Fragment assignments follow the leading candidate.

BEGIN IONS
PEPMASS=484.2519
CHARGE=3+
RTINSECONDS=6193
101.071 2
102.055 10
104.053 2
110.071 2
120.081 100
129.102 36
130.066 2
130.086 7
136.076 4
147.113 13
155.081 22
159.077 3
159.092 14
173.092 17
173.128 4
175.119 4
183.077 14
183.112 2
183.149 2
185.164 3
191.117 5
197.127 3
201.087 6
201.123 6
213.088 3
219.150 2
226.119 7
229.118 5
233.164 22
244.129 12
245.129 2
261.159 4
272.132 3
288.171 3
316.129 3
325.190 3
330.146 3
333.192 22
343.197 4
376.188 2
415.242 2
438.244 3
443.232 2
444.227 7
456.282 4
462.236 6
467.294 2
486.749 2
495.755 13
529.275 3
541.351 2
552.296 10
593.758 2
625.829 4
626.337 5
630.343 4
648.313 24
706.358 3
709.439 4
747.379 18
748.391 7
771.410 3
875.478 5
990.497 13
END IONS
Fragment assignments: 147.113 y1 | 333.192 y2 | 462.236 y3 | 648.313 y4 | 747.379 y5 | 875.478 y6 | 438.244 y6^2 | 990.497 y7 | 495.755 y7^2 | 552.296 y8^2 | 625.829 y9^2 | 201.087 b2 | 129.102 y1-18 | 130.086 y1-17 | 444.227 y3-18 | 183.077 b2-18 | 330.146 b3-18 | 443.232 b4-18 | 486.749 b8-17^2 | 102.055 a1 | 173.092 a2 | 201.123 int. ID-28 | 229.118 int. ID | 233.164 int. FI-28 | 244.129 int. DK | 261.159 int. FI | 316.129 int. WE | 343.197 int. DKV | 376.188 int. FID | 456.282 int. IDKV | 529.275 int. DKVW | 120.081 imm(F) | 159.092 imm(W)
Shortlist: {"EAFIDKVWEWK": 0.99}
Calculated mass: 1449.7293 Da
Error: +3.2 ppm
Explained intensity: 78%
Bond coverage: 9 of 10
Stretches of unproven order: E1-A2

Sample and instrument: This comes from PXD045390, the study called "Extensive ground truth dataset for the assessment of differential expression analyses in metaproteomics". Proteolysis was carried out with trypsin. Instrument: Orbitrap Exploris 480 (fragmentation by HCD).